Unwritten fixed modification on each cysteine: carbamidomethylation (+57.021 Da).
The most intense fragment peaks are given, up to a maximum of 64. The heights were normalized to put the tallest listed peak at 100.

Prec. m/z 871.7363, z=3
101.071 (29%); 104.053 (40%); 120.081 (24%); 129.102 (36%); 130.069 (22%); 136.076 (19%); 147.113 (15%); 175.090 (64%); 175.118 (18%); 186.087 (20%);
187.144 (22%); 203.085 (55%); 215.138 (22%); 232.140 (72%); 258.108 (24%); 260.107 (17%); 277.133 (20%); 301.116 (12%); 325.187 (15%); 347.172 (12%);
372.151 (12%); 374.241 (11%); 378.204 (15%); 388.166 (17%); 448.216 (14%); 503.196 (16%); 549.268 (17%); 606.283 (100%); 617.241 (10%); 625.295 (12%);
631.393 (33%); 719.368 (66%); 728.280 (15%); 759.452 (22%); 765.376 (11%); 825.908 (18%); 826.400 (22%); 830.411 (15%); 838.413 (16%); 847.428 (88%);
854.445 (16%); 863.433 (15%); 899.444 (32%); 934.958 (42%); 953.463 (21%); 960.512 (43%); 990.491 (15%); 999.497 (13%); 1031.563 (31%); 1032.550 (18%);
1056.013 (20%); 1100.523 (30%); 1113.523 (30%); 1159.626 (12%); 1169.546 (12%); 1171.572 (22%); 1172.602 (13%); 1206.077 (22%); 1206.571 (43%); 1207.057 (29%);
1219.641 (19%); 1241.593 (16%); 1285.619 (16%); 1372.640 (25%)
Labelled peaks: 175.118 = y1+ +R | 232.140 = y2+ +G | 347.172 = y3+ +D | 448.216 = y4+ +T | 549.268 = y5+ +T | 606.283 = y6+ +G | 719.368 = y7+ +L | 847.428 = y8+ +Q | 960.512 = y9+ +I | 1031.563 = y10+ +A | 1159.626 = y11+ +K | 825.908 = y15++ | 899.444 = y16++ +F | 934.958 = y17++ +A | 1056.013 = y19++ +NQ | 1113.523 = y20++ +D | 1206.077 = y22++ +GQ | 1241.593 = y23++ +A | 203.085 = b2+ +MA | 260.107 = b3+ +G | 388.166 = b4+ +Q | 503.196 = b5+ +D | 617.241 = b6+ +N | 830.411 = y8-NH3+ | 990.491 = y18-NH3++ | 728.280 = b7-NH3+ | 175.090 = a2+ | 186.087 = internal GQ | 301.116 = internal GQD | 372.151 = internal AGQD | 101.071 = imm. Q | 104.053 = imm. M | 120.081 = imm. F | 1206.571 = y22++ M+1
Putative peptide: MAGQDNQAFNDFDKAIQLGTTDGR
Estimated confidence: 0.99
Other candidates: none in contention
Precursor mass error: -2.1 ppm
Intensity explained: 64%
Cleavages seen: 20 of 23
Protein: TPR repeat family protein (RL4131, Q1MBR3)
Taxon: Rhizobium johnstonii
Order taken from the database: N10-D13
Probably co-isolated: EAGLSNAFDSYVDGAVK (2+), giving 147.113 = y1+ | 258.108 = b3+ | 374.241 = y4+ | 953.463 = y9+ | 1100.523 = y10+ | 1171.572 = y11+ | 1372.640 = y13+

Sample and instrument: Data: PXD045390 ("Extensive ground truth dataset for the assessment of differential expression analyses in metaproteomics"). The sample was digested using trypsin. Fragmentation by HCD; spectra measured on Orbitrap Exploris 480.